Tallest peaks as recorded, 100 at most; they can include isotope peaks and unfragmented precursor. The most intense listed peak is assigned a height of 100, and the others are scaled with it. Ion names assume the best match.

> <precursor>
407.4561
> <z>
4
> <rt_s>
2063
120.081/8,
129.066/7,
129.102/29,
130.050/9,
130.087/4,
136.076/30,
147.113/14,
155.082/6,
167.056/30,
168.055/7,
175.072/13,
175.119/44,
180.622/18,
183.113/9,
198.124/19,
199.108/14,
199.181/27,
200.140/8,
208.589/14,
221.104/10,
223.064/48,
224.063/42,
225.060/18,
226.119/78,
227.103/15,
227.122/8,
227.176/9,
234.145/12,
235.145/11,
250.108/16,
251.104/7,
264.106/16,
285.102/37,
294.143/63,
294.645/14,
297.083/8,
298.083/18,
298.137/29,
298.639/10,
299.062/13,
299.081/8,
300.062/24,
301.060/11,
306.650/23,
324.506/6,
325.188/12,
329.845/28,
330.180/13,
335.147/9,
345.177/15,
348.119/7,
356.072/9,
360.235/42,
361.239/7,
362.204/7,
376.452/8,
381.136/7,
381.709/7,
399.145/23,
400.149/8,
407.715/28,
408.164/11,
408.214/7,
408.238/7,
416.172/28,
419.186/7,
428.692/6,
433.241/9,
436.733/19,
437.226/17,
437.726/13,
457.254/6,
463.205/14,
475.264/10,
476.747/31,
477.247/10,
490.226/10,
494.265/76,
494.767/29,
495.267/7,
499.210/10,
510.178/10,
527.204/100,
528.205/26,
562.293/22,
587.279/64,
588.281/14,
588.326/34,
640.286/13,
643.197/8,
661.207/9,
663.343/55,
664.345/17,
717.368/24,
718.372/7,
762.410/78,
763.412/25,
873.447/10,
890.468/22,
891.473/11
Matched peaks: y1 +R at 175.119; y3 +GK at 360.235; y3++ at 180.622; y4 +D at 475.264; y5 +S at 562.293; y6 +T at 663.343; y7 +V at 762.410; y7++ at 381.709; y8 +Q at 890.468; y9++ +P at 494.265; y9+++ at 329.845; b2 +M(ox)H at 285.102; b3 +N at 399.145; b4 +Q at 527.204; b4++ at 264.106; b5 +I at 640.286; y4-H2O at 457.254; y8-NH3 at 873.447; y8-H2O++ at 436.733; y8-NH3++ at 437.226; b2-CH4SO at 221.104; b3-CH4SO at 335.147; b3-H2O at 381.136; b4-CH4SO at 463.205; b4-NH3 at 510.178; a4 at 499.210; int. PQV at 325.188; y9+++ isotope at 330.180; y3 isotope at 361.239; b3 isotope at 400.149; y8-NH3++ isotope at 437.726; y9++ isotope at 494.767; y9++ 2nd isotope at 495.267; b4 isotope at 528.205; y6 isotope at 664.345; y7 isotope at 763.412; y8 isotope at 891.473
Peptide call: M(ox)HNQIPQVTSDGKR - high
Elemental formula: C66H111N23O23S | Monoisotopic mass: 1625.7944 Da | Error: +0.6 ppm | Bond coverage: 11 of 13 | Organism: Homo sapiens

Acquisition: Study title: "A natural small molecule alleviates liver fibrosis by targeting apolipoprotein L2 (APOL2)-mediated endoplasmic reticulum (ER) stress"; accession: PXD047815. The sample material stems from Homo sapiens. The sample: strain: LX-2; material: cell lysate; treatment: TGF-β1. The protein sample was treated with trypsin for digestion. The peptide ions were fragmented by HCD; the mass spectrometer was Q Exactive.